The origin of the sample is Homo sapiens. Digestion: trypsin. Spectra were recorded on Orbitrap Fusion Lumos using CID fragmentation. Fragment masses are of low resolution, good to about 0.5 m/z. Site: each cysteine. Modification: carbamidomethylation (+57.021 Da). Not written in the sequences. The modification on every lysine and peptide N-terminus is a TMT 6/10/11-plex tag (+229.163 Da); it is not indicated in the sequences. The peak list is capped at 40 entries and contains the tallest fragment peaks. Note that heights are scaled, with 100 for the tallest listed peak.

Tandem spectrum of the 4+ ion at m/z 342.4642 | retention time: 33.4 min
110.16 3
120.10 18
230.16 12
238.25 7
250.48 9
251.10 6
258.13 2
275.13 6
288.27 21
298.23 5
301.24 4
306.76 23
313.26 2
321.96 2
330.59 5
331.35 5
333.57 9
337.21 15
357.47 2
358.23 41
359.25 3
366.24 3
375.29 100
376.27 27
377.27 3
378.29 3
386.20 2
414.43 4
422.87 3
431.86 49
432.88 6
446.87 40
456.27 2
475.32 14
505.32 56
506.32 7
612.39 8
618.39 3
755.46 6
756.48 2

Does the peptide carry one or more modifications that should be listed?
Negative.

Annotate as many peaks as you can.
Imm-H 110.16, Imm-F 120.10, y2(2+) 238.25, y4(3+) 250.48, y5(3+) 288.27, b1 301.24, y3(2+) 306.76, y6(3+) 337.21, b2 358.23, y4(2+) 375.29, y1 376.27, y1 isotope 377.27, b5(2+) 378.29, y5(2+) 431.86, b6(2+) 446.87, y2 475.32, b3 or y6(2+) 505.32, y3 612.39, b4 618.39, b5 755.46, b5 isotope 756.48

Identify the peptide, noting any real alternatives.
AGFLHHVK
How sure: 0.99

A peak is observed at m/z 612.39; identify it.
At m/z 612.39 the ion is y3, which denotes the last 3 residues (HVK), charge 1+.

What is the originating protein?
Ankyrin repeat and LEM domain-containing protein 2 (ANKLE2, Q86XL3), residues 547 to 554.